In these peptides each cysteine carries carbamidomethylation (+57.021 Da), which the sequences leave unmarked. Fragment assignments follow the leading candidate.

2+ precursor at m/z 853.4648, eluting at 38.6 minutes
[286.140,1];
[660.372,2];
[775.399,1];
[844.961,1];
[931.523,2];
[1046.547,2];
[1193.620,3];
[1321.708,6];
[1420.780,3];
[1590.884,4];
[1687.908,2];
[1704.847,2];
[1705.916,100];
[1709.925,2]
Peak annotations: 286.140 is b3, 660.372 is b6, 775.399 is b7, 931.523 is y8, 1046.547 is y9, 1193.620 is y10, 1321.708 is y11, 1420.780 is y12, 1590.884 is y14, 1705.916 is p
Top hit: DGIVKFDGELESLKR, 90%
Modifications: none | Chemical formula: C75H124N20O25 | Calculated mass: 1704.9046 Da | Share of listed intensity explained: 94%

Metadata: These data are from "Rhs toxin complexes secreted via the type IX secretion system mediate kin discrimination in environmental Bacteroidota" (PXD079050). organism=Chryseobacterium nematophagum. The sample: material: culture supernatant (secreted proteins); genotype: wild type; time: overnight culture; extract: TCA precipitation. The protease here was trypsin. Spectra from timsTOF HT.